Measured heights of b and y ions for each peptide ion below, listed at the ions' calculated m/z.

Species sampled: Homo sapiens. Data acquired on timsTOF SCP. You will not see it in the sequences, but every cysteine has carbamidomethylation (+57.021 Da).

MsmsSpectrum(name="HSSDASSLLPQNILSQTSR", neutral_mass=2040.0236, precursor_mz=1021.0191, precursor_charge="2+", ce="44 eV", x=[498.194,672.258,578.289,898.427,691.373,785.342,491.257,1350.665,585.226,1143.612,1046.559], rel_int=[999,939,836,749,646,612,534,448,439,336,181], assignment=["b5","b7","y5","b9","y6","b8","y4","b13","b6","y10","y9"])

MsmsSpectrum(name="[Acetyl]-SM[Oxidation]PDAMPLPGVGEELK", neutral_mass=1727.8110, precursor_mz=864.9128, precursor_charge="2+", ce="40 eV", x=[560.202,277.085,575.304,941.530,1038.583,518.282,828.446,674.372,731.393,489.165,788.295,1169.623,389.239,691.243], rel_int=[999,590,539,534,522,477,449,409,409,318,318,307,216,176], assignment=["b5","b2","y5","y9","y10","y4","y8","y6","y7","b4","b7","y11","y3","b6"])

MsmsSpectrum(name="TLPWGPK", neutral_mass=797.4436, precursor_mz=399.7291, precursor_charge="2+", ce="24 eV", x=[584.319,487.266,652.345,697.403,301.187], rel_int=[999,539,398,377,311], assignment=["y5","y4","b6","y6","y3"])

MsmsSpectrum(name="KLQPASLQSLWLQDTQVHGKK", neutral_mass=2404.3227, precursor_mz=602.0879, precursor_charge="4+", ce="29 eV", x=[370.245,934.505,1066.625,834.447,738.451,1040.548,625.367,696.415,1539.828], rel_int=[999,970,970,845,807,624,596,596,86], assignment=["b3","y16^2+","b10","y14^2+","b7","y9","b6","y6","y13"])

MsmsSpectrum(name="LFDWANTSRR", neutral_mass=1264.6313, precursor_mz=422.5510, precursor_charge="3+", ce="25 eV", x=[576.781,503.247,445.733,352.694,704.380,890.459,376.187,418.252,633.343,331.220,519.300,261.160], rel_int=[999,956,905,855,769,733,639,639,431,424,410,345], assignment=["y9^2+","y8^2+","y7^2+","y6^2+","y6","y7","b3","y3","y5","y2","y4","b2"])

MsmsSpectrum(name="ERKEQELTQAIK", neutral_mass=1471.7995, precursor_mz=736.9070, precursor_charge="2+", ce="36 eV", x=[1213.617,414.246,802.467,331.234,459.293,673.424,560.340,930.525], rel_int=[999,811,702,643,633,603,594,583], assignment=["b10","b3","y7","y3","y4","y6","y5","y8"])

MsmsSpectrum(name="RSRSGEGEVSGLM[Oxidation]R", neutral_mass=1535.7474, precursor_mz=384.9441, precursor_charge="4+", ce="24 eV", x=[337.172,430.204,579.292,365.683,479.739,492.260,673.338,322.154,569.264], rel_int=[999,942,849,820,685,435,385,328,300], assignment=["b6^2+","b8^2+","y5","b7^2+","b9^2+","y4","b6","y2","y11^2+"])

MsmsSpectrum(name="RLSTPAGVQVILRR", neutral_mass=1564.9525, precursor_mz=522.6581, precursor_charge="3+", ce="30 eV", x=[683.383,458.272,444.304,705.433,392.761,557.388,656.457,470.806,554.851,278.166,313.685,342.195,696.428,910.510,626.362,605.375,391.730,784.515,648.891,357.224,940.605,1009.579,328.732,782.452], rel_int=[999,892,862,683,623,577,546,534,534,517,491,457,452,431,410,380,316,295,286,269,218,213,192,179], assignment=["b7","b4","y3","y13^2+","y6^2+","y4","y5","y8^2+","y10^2+","b5^2+","b6^2+","b7^2+","b13^2+","b9","b6","y11^2+","b8^2+","y6","y12^2+","b3","y8","b10","y5^2+","b8"])

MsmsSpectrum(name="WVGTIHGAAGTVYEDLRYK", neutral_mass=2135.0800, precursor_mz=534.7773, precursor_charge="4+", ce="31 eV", x=[343.176,721.857,412.219,475.746,411.716,823.431,822.426,493.751,347.698,694.388,721.867,622.320,790.397,579.361,466.277,286.155,694.367,543.285,444.224,950.484,986.494], rel_int=[999,716,710,691,679,679,672,641,597,597,565,547,534,484,478,459,415,402,390,283,270], assignment=["b3","b14^2+","y6^2+","b10^2+","b8^2+","y6","b8","y7^2+","y5^2+","y5","y13^2+","y10^2+","y14^2+","y4","y3","b2","b6","y8^2+","b4","b10","y7"])

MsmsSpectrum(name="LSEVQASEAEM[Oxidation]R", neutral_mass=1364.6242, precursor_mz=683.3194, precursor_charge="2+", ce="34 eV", x=[330.166,557.293,429.234,628.330,809.346,651.277,738.309,1036.473,451.197,937.404,1165.515], rel_int=[999,724,686,541,526,488,465,397,374,343,69], assignment=["b3","b5","b4","b6","y7","y5","y6","y9","y3","y8","y10"])

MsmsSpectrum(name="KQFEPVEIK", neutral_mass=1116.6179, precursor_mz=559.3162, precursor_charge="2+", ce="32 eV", x=[533.272,404.229,585.361,714.403,260.197,389.239,861.472,971.520,989.530,729.393,858.436,257.161,630.325], rel_int=[999,841,800,650,609,568,486,452,356,322,308,274,219], assignment=["b4","b3","y5","y6","y2","y3","y7","b8","y8","b6","b7","b2","b5"])

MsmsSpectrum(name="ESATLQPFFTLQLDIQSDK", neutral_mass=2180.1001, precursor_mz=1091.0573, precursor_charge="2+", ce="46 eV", x=[502.251,477.230,349.172,389.167,818.425,630.309,705.341,946.484,1551.805], rel_int=[999,919,767,767,687,663,655,512,368], assignment=["b5","y4","y3","b4","y7","b6","y6","y8","y13"])

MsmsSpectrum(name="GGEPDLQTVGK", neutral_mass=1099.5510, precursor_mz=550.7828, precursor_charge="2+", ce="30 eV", x=[341.146,645.393,532.309,303.203,897.431,697.315,760.420,857.473,404.250], rel_int=[999,922,802,768,760,709,623,606,598], assignment=["b4","y6","y5","y3","b9","b7","y7","y8","y4"])